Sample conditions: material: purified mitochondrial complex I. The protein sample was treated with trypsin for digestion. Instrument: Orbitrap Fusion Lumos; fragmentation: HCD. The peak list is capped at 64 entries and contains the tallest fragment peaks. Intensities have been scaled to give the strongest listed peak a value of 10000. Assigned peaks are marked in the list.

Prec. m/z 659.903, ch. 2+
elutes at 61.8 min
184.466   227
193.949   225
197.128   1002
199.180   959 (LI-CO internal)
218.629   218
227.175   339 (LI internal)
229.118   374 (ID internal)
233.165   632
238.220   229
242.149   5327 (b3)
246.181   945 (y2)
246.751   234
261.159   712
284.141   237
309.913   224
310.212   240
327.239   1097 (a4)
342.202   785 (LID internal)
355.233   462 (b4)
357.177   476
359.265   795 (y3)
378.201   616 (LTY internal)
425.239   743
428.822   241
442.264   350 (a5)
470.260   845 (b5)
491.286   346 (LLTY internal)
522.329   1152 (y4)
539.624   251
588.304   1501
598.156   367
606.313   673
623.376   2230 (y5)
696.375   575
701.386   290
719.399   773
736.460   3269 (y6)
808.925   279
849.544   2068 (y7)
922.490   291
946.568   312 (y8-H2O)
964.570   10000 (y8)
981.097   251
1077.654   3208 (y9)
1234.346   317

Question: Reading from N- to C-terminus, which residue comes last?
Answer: Lysine [K].

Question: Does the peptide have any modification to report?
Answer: Negative.

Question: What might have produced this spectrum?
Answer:
1. AGLIDLLTYIVK	almost certain, 99%

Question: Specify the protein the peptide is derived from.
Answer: Protein kinase domain-containing protein (CTHT_0070670, G0SHN5, Chaetomium thermophilum), residues 428 to 439.

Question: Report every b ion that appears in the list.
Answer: b3, b4 and b5.